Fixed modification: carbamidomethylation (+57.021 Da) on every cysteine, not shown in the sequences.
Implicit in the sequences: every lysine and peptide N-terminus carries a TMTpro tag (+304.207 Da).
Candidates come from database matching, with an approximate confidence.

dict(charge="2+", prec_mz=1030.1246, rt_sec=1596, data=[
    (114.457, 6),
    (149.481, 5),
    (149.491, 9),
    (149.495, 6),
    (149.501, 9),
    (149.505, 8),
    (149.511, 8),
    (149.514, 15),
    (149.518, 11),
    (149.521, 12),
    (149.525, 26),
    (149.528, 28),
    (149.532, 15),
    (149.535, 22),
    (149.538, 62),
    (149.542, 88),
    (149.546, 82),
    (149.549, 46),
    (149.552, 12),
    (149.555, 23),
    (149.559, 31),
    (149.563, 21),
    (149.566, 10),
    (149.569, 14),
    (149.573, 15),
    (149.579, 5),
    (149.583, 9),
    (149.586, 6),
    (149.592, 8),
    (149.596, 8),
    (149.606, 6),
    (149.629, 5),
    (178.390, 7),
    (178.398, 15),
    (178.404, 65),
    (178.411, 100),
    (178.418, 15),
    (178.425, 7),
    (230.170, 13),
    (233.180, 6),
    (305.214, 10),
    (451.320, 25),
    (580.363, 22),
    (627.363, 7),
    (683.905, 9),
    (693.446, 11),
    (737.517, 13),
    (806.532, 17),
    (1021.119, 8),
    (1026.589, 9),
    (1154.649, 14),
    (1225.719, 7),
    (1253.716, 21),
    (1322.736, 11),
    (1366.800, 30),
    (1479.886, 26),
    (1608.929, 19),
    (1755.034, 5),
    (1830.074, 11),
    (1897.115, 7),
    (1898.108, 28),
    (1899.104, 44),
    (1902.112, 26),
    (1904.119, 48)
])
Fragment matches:
451.320 → y1 +K
580.363 → y2 +E
693.446 → y3 +I
806.532 → y4 +L
1322.736 → y8
737.517 → b1 +K
1026.589 → b3 +CE
1154.649 → b4 +Q
1253.716 → b5 +V
627.363 → b5²⁺
1366.800 → b6 +L
683.905 → b6²⁺
1479.886 → b7 +I
1608.929 → b8 +E
1225.719 → a5
1021.119 → precursor-H2O²⁺
305.214 → intact tag
Candidate sequences:
1. KCEQVLIEK	confident, 99%
Chemical formula: C73[13C]21H162N16[15N]6O25S; Monoisotopic mass: 2058.2329 Da; Mass error: +0.9 ppm; Protein match: Cullin-1 (CUL1, Q13616); Protein positions: 290-298; Measured neutral mass: 2058.235 Da; Residues the ladder does not order: C2-E3

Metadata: The sample analysed here came from Homo sapiens. Enzyme: trypsin. Data were collected with HCD fragmentation on Orbitrap Fusion Lumos.